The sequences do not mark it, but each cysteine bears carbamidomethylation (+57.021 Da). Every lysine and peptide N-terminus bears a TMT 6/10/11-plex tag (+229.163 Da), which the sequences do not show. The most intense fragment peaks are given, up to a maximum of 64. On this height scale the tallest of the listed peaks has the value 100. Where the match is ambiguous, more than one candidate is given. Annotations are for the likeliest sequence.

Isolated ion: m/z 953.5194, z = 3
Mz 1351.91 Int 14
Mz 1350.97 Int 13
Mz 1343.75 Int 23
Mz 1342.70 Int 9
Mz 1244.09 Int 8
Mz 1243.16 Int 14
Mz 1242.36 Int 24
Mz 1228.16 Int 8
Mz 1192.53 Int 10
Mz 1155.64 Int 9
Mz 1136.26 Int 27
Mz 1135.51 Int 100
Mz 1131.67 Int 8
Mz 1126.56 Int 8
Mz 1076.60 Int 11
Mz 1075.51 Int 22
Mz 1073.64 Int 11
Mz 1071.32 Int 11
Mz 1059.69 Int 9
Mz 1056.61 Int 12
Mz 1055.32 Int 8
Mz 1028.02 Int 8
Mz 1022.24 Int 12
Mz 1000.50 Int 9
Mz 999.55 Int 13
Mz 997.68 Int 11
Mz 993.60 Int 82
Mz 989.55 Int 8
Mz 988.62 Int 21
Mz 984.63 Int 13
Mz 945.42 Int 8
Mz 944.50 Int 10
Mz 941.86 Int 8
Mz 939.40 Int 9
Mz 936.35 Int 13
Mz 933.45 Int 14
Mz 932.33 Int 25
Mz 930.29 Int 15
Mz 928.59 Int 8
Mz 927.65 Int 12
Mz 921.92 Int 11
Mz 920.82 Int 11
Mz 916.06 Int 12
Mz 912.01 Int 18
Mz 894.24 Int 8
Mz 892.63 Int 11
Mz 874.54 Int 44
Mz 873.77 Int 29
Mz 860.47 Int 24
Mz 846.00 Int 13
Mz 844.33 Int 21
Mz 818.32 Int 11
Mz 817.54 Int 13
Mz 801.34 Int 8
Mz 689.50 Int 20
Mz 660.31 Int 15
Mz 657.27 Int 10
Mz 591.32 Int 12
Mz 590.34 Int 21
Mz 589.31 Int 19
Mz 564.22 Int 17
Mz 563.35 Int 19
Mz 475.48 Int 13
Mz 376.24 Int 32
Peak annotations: y(1) +K (376.24), y(3) +NV (589.31), y(7) (944.50), y(15)^2 (892.63), y(18)^2 +IQS (1056.61), b(4) (660.31), b(6) +SI (860.47), b(7) +Q (988.62), b(8) +S (1075.51), b(17)^2 (993.60), b(18)^2 +G (1022.24), b(20)^2 +QV (1135.51), b(21)^2 +N (1192.53), b(22)^2 +V (1242.36), b(17)-18^2 (984.63), b(20)-18^2 (1126.56), b(14)^2 or y(14)^2 (844.33), b(7)+i (989.55), b(8)+i (1076.60)
Candidate: TTDLSIQSPSADLEVQAGQVNVK
How sure: firm
Molecular formula: C117[13C]8H210N30[15N]2O43
Theoretical neutral mass: 2857.5439 Da
Precursor mass error: -2.6 ppm
Share of listed intensity explained: 43%
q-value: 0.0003
Protein match: Protein AHNAK2 (AHNAK2, Q8IVF2)
Order not shown by the fragments: T1-L4, P9-Q16, Q19-V20

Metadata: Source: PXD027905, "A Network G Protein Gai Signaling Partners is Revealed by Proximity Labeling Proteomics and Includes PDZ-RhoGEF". The sample under study is from Homo sapiens. Proteolysis was carried out with trypsin. Tandem mass spectra were obtained on Orbitrap Fusion by means of CID fragmentation. Expect fragment mass errors of up to 0.5 m/z.